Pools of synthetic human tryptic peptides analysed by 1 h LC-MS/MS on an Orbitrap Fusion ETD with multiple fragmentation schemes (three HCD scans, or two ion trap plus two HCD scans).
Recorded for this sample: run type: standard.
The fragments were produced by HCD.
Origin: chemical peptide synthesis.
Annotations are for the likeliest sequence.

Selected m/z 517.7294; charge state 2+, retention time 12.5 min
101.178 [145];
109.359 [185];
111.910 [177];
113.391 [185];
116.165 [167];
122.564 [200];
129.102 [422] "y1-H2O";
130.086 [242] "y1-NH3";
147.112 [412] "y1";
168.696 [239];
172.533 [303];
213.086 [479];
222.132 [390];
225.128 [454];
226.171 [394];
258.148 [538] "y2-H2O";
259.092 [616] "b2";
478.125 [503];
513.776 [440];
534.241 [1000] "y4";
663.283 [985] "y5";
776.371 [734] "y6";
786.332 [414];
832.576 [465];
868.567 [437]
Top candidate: EELEEEEK
Probability correct: 0.99
PTMs: none; Elemental formula: C42H67N9O21; Monoisotopic mass: 1033.4452 Da; Mass error: -0.9 ppm; Explained intensity: 47%; Observed mass: 1033.444 Da; Residues whose order the peaks leave open: none